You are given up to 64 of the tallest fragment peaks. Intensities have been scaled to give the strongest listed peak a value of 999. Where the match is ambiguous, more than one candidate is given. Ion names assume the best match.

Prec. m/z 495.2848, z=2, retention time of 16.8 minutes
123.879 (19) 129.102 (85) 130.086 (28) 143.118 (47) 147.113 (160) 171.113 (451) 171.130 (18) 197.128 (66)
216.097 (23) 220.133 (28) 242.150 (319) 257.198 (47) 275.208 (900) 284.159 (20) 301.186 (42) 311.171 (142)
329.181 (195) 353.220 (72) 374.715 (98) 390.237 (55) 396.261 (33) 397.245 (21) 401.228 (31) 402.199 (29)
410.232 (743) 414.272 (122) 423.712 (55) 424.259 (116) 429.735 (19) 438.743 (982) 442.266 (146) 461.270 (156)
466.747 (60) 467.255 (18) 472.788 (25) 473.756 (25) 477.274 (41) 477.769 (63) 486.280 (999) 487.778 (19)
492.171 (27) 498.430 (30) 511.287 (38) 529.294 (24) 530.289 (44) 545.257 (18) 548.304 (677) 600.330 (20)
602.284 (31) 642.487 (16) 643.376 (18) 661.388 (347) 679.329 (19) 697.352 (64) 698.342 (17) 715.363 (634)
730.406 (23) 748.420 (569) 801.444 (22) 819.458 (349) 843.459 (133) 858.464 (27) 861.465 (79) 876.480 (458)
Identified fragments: y1-H2O at 129.102, y1-NH3 at 130.086, a2 at 143.118, y1 at 147.113, b2 at 171.113, int GAS at 216.097, b3 at 242.150, y2-H2O at 257.198, y2 at 275.208, a4 at 301.186, b4-H2O at 311.171, b4 at 329.181, y7++ at 374.715, y3 at 390.237, y8-H2O++ at 401.228, int SADK at 402.199, y8++ at 410.232, a5 at 414.272, b5-H2O at 424.259, y9-H2O++ at 429.735, y9++ at 438.743, b5 at 442.266, y4 at 461.270, parent-H2O++ at 486.280, b6-H2O at 511.287, b6 at 529.294, y5-H2O at 530.289, y5 at 548.304, b7 at 600.330, y6-H2O at 643.376, y6 at 661.388, b8-H2O at 697.352, b8 at 715.363, y7-H2O at 730.406, y7 at 748.420, y8-H2O at 801.444, y8 at 819.458, b9 at 843.459, y9-H2O at 858.464, y9 at 876.480
Sequence: LGASLSADKK
Match probability: 99%
Runners-up: none in contention
Chemical formula: C42H76N12O15; Share of listed intensity explained: 92%; Bond coverage: 9 of 9; Observed mass: 988.555 Da; Order not fixed by the main ion series: none

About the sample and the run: Peptides were fragmented with HCD. The peptides are synthetic standards.